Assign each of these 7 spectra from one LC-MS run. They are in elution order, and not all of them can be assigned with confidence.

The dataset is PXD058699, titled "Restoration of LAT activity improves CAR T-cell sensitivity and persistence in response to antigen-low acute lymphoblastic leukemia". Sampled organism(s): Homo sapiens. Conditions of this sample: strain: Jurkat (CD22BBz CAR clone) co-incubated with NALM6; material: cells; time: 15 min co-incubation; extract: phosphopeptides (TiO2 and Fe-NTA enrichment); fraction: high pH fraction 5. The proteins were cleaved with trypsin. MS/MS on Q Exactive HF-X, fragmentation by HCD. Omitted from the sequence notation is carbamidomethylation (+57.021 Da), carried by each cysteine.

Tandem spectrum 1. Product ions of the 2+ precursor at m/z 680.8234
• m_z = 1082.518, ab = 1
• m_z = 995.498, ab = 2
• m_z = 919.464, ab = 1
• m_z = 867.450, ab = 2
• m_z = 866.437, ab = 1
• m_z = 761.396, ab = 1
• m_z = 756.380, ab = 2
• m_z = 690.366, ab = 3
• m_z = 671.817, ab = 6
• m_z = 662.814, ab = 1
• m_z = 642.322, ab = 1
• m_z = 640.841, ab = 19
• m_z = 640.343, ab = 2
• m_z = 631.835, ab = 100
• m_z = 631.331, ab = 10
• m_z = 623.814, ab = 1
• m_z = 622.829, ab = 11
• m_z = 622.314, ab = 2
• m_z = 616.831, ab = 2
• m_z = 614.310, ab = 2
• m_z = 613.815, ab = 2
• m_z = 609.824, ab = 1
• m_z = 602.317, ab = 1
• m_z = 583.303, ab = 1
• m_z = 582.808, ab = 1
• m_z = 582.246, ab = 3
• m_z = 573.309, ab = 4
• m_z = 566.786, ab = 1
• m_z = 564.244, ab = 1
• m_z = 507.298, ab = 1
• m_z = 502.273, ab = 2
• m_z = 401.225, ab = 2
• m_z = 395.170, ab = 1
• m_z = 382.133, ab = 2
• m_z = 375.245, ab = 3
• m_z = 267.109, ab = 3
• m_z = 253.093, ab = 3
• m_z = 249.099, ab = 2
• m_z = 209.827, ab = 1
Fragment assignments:
401.225,y3
502.273,y4
507.298,b5
573.309,y5
582.246,b11-NH3^2+
631.835,precursor-H3PO4^2+
642.322,y6-H3PO4
671.817,precursor-H2O^2+
690.366,b7-H3PO4
756.380,y7-H3PO4
761.396,b8-H3PO4
919.464,b10-H3PO4
1082.518,b11-H3PO4
Suggested sequence: SSGLR[Label:13C(6)]NS[Phospho]ATGYR[Label:13C(6)]
Confidence: 95%
Precursor error: -0.9 ppm | Bonds covered: 4 of 11

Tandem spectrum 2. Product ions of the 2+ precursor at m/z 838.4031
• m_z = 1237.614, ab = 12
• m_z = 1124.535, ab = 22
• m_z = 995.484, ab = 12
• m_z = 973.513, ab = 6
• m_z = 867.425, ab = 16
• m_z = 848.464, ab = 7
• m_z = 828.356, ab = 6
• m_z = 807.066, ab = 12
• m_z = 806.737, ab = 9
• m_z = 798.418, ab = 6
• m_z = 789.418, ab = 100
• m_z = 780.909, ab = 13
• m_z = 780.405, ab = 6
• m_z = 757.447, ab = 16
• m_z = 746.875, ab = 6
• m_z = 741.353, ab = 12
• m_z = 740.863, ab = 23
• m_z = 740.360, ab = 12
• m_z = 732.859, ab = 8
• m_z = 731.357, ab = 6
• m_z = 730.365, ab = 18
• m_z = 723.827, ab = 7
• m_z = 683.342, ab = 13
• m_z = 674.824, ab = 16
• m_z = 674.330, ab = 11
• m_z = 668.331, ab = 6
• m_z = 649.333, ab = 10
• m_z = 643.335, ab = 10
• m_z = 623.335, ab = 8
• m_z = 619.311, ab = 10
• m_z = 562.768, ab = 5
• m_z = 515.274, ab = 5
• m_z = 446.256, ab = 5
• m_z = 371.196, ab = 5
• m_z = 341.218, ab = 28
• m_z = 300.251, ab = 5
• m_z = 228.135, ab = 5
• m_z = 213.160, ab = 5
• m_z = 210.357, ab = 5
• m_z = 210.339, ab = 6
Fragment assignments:
213.160,b2
228.135,int VQ
341.218,b3
446.256,y3
515.274,y4-H3PO4
562.768,y10-H3PO4^2+
619.311,y11-H3PO4^2+
643.335,y6-H3PO4
683.342,y12-H3PO4^2+
730.365,y7-H3PO4
789.418,precursor-H3PO4^2+
848.464,b7
867.425,y8-H3PO4
995.484,y9-H3PO4
1124.535,y10-H3PO4
1237.614,y11-H3PO4
Suggested sequence: IVQIEQHSGAS[Phospho]QHR[Label:13C(6)]
Confidence: 98%
Precursor error: -1.1 ppm | Bonds covered: 4 of 13

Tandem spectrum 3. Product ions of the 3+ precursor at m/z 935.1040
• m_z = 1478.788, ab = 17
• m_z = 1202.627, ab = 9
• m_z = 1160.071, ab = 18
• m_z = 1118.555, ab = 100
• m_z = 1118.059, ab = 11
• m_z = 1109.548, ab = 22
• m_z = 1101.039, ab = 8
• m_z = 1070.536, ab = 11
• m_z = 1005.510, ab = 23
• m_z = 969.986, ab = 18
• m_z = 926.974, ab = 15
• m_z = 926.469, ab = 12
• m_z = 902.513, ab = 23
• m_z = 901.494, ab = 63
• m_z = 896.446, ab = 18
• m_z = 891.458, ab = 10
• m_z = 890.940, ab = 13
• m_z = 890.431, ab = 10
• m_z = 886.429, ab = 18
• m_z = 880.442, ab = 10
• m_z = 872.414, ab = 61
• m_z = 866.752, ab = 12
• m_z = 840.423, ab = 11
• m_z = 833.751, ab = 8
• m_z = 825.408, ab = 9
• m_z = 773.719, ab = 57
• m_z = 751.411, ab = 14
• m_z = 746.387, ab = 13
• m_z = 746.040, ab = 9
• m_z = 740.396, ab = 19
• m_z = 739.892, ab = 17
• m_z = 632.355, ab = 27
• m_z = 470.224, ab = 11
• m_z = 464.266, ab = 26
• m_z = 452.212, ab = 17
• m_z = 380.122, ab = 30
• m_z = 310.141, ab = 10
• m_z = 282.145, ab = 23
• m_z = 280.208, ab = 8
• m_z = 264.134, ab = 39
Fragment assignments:
380.122,int PTT[Phospho]
464.266,y4
470.224,b5-H3PO4
632.355,y6
739.892,y14^2+
740.396,y14^2+ iso1
840.423,y16^2+
872.414,y25^3+
890.940,y17^2+
901.494,y9
926.469,y18^2+
926.974,y18^2+ iso1
969.986,y19^2+
1005.510,y20^2+
1109.548,y22-H2O^2+
1118.555,y22^2+
1160.071,y23-H3PO4^2+
1478.788,y14
Suggested sequence: TSPTT[Phospho]PEASATNSPCTSK[Label:2H(4)]PATPAPSEK[Label:2H(4)]
Confidence: 65%
Also possible: TS[Phospho]PTTPEASATNSPCTSK[Label:2H(4)]PATPAPSEK[Label:2H(4)], 20%
Too few site-determining ions to place the modification firmly.

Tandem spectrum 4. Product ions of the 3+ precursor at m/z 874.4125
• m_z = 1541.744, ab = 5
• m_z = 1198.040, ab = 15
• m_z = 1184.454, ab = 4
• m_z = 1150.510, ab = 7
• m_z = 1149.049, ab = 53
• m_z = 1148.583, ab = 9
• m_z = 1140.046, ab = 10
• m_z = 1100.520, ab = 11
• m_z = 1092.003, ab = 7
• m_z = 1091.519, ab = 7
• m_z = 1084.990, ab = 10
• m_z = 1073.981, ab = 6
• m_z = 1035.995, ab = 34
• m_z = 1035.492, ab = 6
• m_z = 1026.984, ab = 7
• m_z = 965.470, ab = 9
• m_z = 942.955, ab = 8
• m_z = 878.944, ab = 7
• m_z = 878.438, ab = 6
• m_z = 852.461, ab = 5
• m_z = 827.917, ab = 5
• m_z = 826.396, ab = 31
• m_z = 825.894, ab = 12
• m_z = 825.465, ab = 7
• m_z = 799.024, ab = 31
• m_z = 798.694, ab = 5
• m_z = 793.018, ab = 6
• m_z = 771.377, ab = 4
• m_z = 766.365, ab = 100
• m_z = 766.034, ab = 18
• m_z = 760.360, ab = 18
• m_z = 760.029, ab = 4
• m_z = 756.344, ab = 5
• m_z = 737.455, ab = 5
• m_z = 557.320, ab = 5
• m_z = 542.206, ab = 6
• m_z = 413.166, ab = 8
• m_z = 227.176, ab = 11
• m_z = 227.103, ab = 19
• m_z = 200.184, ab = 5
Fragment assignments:
227.176,b2
413.166,int PEGE
557.320,y9^2+
771.377,y13-H3PO4^2+
799.024,y20^3+
827.917,y14-H3PO4^2+
852.461,y7
878.438,y15-H3PO4^2+
878.944,y15-H3PO4^2+ iso1
942.955,y16-H3PO4^2+
1035.995,y18-H3PO4^2+
1084.990,y18^2+
1100.520,y19-H3PO4^2+
1149.049,y20-H3PO4^2+
1198.040,y20^2+
1541.744,y13-H3PO4
Suggested sequence: LLPEGEETLES[Phospho]DDEK[Label:2H(4)]DEHTSK[Label:2H(4)]K[Label:2H(4)]
Confidence: 85%
Precursor error: -1.0 ppm | Bonds covered: 4 of 21

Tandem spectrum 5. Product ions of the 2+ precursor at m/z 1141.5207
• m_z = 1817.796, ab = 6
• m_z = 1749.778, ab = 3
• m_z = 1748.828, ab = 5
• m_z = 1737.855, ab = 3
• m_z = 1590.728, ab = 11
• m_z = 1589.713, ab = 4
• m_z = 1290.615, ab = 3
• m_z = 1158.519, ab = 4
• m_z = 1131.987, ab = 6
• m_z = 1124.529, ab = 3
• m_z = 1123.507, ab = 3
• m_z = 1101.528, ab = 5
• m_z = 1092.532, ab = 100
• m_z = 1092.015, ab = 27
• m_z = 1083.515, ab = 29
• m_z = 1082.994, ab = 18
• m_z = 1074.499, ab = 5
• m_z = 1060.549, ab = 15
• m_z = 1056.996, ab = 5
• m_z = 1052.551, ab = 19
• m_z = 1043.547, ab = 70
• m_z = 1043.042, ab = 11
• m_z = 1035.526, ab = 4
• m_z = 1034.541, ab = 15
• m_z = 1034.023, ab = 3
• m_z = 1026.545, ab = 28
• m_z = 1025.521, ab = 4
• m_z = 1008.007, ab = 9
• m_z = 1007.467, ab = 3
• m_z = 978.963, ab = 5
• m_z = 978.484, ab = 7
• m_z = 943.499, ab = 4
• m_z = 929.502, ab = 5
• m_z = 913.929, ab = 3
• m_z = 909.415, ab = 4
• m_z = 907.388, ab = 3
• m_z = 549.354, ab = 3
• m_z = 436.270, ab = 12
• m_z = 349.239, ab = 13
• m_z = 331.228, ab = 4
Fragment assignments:
331.228,y3-H2O
349.239,y3
436.270,y4
549.354,y5
943.499,b9
978.484,y18-H3PO4^2+
1026.545,b10-H3PO4
1060.549,y10-H3PO4
1082.994,y19-H2O^2+
1092.532,precursor-H3PO4^2+
1124.529,b10
1158.519,y10
1290.615,b12-H3PO4
1748.828,b16-H3PO4
Suggested sequence: VEHGSGLTR[Label:13C(6)]T[Phospho]PS[Phospho]SEEISPTK[Label:2H(4)]
Confidence: 40%
Also possible: VEHGSGLTR[Label:13C(6)]T[Phospho]PSS[Phospho]EEISPTK[Label:2H(4)], 35%
Too few site-determining ions to place the modification firmly.

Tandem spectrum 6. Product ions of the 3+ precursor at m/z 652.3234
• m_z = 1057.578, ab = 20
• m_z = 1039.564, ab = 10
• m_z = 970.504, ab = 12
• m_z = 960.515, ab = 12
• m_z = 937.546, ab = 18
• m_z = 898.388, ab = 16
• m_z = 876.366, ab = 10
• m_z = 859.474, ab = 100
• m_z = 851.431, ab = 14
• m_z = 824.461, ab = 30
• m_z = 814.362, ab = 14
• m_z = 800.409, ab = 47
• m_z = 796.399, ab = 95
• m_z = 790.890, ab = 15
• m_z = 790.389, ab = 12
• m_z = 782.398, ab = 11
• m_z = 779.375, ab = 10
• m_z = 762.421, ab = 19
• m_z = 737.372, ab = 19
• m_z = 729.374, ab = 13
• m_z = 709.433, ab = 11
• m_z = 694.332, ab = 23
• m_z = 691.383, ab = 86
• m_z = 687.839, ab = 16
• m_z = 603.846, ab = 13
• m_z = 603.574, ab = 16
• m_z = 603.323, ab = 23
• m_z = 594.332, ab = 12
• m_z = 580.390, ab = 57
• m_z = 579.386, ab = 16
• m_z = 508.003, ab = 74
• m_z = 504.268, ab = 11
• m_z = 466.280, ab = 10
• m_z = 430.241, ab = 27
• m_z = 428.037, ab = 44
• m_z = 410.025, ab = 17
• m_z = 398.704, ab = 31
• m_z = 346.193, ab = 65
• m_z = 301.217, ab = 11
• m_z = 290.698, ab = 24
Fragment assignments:
346.193,y6^2+
430.241,y8^2+
594.332,y5
691.383,y6
729.374,b7-H3PO4
762.421,y7
800.409,b8-H3PO4
859.474,y8
898.388,b8
960.515,y9
1039.564,y10-H2O
1057.578,y10
Suggested sequence: SDK[Label:2H(4)]S[Phospho]PDLAPTPAPQSTPR[Label:13C(6)]
Confidence: 75%
Also possible: S[Phospho]DK[Label:2H(4)]SPDLAPTPAPQSTPR[Label:13C(6)], 25%
Too few site-determining ions to place the modification firmly.

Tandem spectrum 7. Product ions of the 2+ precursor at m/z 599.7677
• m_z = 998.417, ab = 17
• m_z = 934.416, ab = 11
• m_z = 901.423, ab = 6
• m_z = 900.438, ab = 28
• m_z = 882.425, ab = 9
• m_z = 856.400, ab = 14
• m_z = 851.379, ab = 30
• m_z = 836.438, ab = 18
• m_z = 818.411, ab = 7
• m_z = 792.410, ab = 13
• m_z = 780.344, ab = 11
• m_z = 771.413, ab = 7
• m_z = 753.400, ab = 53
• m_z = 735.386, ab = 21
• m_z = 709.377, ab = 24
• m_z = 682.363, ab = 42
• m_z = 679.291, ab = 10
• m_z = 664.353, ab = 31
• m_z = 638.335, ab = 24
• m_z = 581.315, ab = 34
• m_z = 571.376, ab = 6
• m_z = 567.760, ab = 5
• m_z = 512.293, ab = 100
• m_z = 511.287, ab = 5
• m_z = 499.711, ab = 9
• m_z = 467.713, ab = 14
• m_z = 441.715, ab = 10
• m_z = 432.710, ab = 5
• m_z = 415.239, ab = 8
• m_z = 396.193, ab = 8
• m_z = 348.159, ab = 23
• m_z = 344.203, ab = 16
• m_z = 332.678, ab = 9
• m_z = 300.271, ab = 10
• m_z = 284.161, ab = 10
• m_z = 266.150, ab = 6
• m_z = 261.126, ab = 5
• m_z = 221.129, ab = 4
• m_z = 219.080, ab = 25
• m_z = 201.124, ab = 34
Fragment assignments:
201.124,b2
219.080,int M[Oxidation]A
261.126,int LM[Oxidation]
284.161,b3-CH4SO
344.203,y2
348.159,b3
415.239,y3
467.713,y8-CH4SO^2+
499.711,y8^2+
512.293,y4
581.315,y5-H3PO4
679.291,y5
682.363,y6-H3PO4
753.400,y7-H3PO4
780.344,y6
851.379,y7
900.438,y8-H3PO4
934.416,y8-CH4SO
998.417,y8
Suggested sequence: SLM[Oxidation]ATS[Phospho]PAYR[Label:13C(6)]
Confidence: 99%
Precursor error: +1.0 ppm | Bonds covered: 7 of 9